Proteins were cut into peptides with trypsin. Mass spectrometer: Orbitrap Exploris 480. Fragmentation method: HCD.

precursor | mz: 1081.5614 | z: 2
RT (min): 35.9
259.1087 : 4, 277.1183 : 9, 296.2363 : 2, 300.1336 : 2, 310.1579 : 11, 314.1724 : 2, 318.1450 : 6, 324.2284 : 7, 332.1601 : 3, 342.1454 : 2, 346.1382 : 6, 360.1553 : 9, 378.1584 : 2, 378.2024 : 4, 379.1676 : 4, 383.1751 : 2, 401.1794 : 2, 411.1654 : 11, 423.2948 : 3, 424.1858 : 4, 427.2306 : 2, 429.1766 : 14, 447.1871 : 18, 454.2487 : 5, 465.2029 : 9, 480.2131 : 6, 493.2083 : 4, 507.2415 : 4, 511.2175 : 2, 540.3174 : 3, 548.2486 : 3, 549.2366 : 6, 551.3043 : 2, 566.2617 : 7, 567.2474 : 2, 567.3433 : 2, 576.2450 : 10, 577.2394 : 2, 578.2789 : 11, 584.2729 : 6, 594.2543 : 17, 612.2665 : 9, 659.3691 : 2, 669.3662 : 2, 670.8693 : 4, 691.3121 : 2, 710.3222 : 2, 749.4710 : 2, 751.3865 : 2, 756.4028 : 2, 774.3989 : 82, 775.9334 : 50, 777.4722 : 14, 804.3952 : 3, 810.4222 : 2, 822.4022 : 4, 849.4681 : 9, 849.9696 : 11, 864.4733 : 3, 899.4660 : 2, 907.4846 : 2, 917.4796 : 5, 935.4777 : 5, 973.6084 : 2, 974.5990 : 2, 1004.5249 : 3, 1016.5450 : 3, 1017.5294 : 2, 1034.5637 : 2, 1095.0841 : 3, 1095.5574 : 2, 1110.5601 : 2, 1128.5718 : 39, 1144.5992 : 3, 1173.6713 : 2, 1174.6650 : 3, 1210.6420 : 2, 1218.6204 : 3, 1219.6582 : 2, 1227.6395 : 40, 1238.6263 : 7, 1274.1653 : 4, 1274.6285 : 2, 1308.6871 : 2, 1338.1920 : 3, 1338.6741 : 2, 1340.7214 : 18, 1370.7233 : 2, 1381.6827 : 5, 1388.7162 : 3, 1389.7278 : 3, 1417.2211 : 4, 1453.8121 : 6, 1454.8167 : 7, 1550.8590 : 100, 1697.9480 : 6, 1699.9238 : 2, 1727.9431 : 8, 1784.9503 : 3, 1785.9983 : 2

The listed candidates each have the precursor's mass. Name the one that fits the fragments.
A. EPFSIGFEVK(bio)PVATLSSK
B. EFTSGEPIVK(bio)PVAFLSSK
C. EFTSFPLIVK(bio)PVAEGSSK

C: EFTSFPLIVK(bio)PVAEGSSK. Series b and y, matched ions: 0 for A, 5 for B and 18 for C.

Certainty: 0.90
Peaks accounted for: 259.1087 is b2-H2O, 277.1183 is b2, 324.2284 is int PLI, 332.1601 is int SFP, 360.1553 is b3-H2O, 378.2024 is y4, 423.2948 is int PLIV, 447.1871 is b4-H2O, 454.2487 is int VK(bio), 465.2029 is b4, 507.2415 is y5, 551.3043 is int VK(bio)P, 578.2789 is y6, 584.2729 is a5, 594.2543 is b5-H2O, 612.2665 is b5, 670.8693 is y11(2+), 691.3121 is b6-H2O, 774.3989 is y8, 775.9334 is y13(2+), 777.4722 is int PLIVK(bio), 804.3952 is b7-H2O, 822.4022 is b7, 849.4681 is y14(2+), 849.9696 is y14(2+) 13C, 917.4796 is b8-H2O, 1016.5450 is b9-H2O, 1034.5637 is b9, 1110.5601 is y9-H2O, 1128.5718 is y9, 1227.6395 is y10, 1340.7214 is y11, 1370.7233 is b10-H2O, 1388.7162 is b10, 1389.7278 is b10 13C, 1453.8121 is y12, 1454.8167 is y12 13C, 1550.8590 is y13